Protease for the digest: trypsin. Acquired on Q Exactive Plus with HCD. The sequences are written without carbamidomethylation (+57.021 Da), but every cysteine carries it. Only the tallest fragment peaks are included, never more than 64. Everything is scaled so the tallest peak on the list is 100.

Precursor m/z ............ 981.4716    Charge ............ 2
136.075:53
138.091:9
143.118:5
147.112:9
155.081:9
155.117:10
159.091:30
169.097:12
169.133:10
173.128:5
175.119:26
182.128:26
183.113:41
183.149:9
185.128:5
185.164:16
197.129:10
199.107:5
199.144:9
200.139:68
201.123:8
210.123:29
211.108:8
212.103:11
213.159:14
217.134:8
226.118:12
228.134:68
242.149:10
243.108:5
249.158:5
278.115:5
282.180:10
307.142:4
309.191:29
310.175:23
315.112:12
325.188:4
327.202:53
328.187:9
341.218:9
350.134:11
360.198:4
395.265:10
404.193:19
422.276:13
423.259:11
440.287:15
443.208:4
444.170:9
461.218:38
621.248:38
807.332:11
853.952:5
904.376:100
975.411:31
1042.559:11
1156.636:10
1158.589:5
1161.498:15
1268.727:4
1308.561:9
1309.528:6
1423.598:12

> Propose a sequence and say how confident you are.
1) QVVLVDFWAPWCGPCK | 0.99

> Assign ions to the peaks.
147.112 y1, 155.081 internal-GP, 159.091 imm. W, 169.097 internal-AP, 185.164 internal-VL-28, 199.144 internal-VV, 200.139 a2, 210.123 b2-18, 211.108 b2-17, 213.159 internal-VL, 228.134 b2, 307.142 y2, 309.191 b3-18, 310.175 b3-17, 315.112 internal-CGP, 327.202 b3, 328.187 internal-LVD, 404.193 y3, 422.276 b4-18, 423.259 b4-17, 440.287 b4, 443.208 y4-18, 444.170 internal-PWC, 461.218 y4, 621.248 y5, 807.332 y6, 904.376 y7, 975.411 y8, 1161.498 y9, 1308.561 y10, 1423.598 y11

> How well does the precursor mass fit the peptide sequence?
The computed m/z is 981.4737; the error is therefore -2.1 ppm.

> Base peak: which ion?
The signal at m/z 904.376 corresponds to y7, namely the last 7 residues (PWCGPCK), charge 1+.

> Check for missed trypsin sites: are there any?
Count: 0.